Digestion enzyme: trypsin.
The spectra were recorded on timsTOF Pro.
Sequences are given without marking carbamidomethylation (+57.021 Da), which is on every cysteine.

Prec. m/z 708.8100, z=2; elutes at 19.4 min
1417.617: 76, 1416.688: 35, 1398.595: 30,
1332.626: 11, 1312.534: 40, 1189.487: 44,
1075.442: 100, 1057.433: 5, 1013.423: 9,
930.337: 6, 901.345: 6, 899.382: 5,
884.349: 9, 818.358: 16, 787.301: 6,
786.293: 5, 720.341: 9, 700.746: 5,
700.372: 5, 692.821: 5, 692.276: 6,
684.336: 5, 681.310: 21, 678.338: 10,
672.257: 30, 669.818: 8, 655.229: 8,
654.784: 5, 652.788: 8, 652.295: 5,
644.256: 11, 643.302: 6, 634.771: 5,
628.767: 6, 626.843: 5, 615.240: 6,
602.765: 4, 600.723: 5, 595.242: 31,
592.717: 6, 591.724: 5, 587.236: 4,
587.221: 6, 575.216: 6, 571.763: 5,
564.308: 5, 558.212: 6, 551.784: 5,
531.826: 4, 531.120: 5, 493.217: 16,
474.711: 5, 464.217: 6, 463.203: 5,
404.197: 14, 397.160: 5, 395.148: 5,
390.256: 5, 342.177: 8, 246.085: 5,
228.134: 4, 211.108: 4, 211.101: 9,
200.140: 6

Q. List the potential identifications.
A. NLNPCHYNPCK
P(correct): 99%
Not ruled out: none found

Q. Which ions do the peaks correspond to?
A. y3 at 404.197; y6 at 818.358; y8 at 1075.442; y9 at 1189.487; y9^2+ at 595.242; b2 at 228.134; b3 at 342.177; b7 at 899.382; b8 at 1013.423; b2-NH3 at 211.108; a2 at 200.140; internal-PCH at 395.148; internal-PCHY at 558.212; internal-PCHYN at 672.257

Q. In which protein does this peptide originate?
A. Uncharacterized protein (LOC110490052, A0A060W652, Oncorhynchus mykiss), residues 88 to 98 (other genes whose proteins hold it: 3).